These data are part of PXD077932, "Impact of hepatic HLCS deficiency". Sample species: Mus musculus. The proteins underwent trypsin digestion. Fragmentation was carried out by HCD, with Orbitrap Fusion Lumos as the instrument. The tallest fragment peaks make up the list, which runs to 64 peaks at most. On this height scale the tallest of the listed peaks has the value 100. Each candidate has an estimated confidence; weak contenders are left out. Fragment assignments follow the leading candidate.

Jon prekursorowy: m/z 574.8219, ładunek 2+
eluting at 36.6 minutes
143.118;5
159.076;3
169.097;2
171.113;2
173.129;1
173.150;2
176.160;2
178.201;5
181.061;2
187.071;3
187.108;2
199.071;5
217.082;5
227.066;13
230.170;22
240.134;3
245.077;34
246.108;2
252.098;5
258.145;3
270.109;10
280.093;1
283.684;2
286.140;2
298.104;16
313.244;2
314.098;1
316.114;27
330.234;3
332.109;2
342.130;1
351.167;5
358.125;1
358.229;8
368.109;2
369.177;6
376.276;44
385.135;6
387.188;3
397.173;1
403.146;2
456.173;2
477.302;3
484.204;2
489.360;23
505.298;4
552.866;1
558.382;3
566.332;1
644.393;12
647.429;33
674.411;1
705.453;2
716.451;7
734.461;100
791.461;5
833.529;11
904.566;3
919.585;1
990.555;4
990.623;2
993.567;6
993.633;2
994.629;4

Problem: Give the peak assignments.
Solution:
y1 +K(+229.16) 376.276
y2 +L 489.360
y4 +AS 647.429
y5 +S 734.461
y6 +V 833.529
y7 +A 904.566
b2 +ED 245.077
b3 +A 316.114
y3-H2O 558.382
y5-H2O 716.451
b2-H2O 227.066
b3-H2O 298.104
b4-H2O 397.173
b5-H2O 484.204
a2 217.082
int(AV-CO) 143.118
int(SA) 159.076
int(VS-H2O) 169.097
int(AV) 171.113
int(DA) 187.071
int(VS) 187.108
int(AVS-H2O) 240.134
int(SAS) 246.108
int(AVS) 258.145
int(DAV) 286.140
intact tag 230.170

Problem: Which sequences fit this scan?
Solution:
#1 EDAVSASLK(+229.16), probability 0.99

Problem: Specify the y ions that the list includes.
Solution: y1, y2, y4, y5, y6 and y7.